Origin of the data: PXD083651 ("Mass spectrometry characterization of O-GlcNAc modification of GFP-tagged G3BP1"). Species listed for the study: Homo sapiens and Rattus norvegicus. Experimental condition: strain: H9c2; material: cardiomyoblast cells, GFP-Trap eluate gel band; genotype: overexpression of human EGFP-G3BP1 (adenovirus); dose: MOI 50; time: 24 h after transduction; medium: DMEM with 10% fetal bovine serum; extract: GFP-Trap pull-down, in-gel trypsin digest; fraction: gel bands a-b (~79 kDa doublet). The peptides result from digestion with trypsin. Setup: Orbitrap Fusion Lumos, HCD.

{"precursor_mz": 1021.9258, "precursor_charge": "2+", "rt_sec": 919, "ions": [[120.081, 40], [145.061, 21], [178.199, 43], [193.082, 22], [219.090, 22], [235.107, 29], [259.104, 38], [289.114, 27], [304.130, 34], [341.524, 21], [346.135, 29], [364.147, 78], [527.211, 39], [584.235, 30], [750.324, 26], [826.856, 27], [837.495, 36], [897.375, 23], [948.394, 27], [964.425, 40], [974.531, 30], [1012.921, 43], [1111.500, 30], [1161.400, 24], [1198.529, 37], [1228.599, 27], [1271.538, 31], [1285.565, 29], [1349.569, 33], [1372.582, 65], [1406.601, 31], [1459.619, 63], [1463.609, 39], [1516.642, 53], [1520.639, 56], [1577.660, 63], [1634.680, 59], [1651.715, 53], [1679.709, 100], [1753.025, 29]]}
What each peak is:
m/z 193.082: y2
m/z 364.147: y5
m/z 527.211: y6
m/z 584.235: y7
m/z 1349.569: y15
m/z 1406.601: y16
m/z 1463.609: y17
m/z 1520.639: y18
m/z 1577.660: y19
m/z 1634.680: y20
m/z 948.394: y23 2+
m/z 235.107: b2
m/z 964.425: b12
m/z 1111.500: b13
m/z 1198.529: b14
m/z 1285.565: b15
m/z 1372.582: b16
m/z 1459.619: b17
m/z 1516.642: b18
m/z 1679.709: b19
m/z 897.375: b21 2+
m/z 289.114: y4-H2O
m/z 346.135: y5-H2O
m/z 304.130: b3-H2O
m/z 750.324: b18-NH3 2+
m/z 1651.715: a19
m/z 1012.921: precursor-H2O 2+
m/z 145.061: internal SG
m/z 259.104: internal SGGG
m/z 120.081: imm(F)
Ranking:
1. FSSSGGGGGGGRFSSSSGYGGGSS (confidence 99%)
PTMs: none
Molecular formula: C82H119N27O35
Precursor mass error: +0.4 ppm
Explained intensity: 81%
Protein match: Keratin, type I cytoskeletal 9 (KRT9, P35527)
Location: 35-58
Organism: Homo sapiens
Residues whose order the peaks leave open: G10-R12